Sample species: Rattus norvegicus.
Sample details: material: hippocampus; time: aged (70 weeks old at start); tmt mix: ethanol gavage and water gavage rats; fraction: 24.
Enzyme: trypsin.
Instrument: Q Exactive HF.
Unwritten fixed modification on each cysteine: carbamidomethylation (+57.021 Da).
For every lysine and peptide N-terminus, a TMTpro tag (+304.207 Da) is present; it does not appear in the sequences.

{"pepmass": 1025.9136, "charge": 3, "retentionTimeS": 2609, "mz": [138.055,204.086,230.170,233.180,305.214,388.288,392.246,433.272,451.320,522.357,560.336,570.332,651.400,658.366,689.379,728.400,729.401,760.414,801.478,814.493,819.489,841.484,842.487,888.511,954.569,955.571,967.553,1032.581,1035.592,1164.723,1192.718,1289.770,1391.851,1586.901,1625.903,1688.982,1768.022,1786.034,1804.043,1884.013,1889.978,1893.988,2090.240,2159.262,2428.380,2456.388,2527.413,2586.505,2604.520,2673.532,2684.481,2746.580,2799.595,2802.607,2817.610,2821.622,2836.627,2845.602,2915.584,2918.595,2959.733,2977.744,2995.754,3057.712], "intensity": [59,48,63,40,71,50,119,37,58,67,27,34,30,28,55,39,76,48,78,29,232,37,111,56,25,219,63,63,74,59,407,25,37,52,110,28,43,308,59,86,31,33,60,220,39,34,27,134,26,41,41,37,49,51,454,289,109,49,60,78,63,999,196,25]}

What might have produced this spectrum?
SPAEAKPPAEAKS(ph)PAEAK, near certain

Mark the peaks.
b6 at 1192.718 | y12-H3PO4 at 1786.034 | y5 at 819.489 | b13-H3PO4 at 2159.262 | y17-H3PO4 at 2586.505 | b1 at 392.246 | y12 at 1884.013 | y5-H2O at 801.478 | whole tag at 305.214 | y2 at 522.357 | b12 at 2090.240 | a6 at 1164.723 | y1 at 451.320 | y6-H3PO4 at 888.511 | b4 at 689.379 | b10 at 1586.901 | b5 at 760.414 | y17 at 2684.481 | y8-H3PO4 at 1391.851 | b16-H3PO4 at 2456.388 | y3 at 651.400 | y11-H3PO4 at 1688.982 | b17-H3PO4 at 2527.413 | b3 at 560.336 | b7 at 1289.770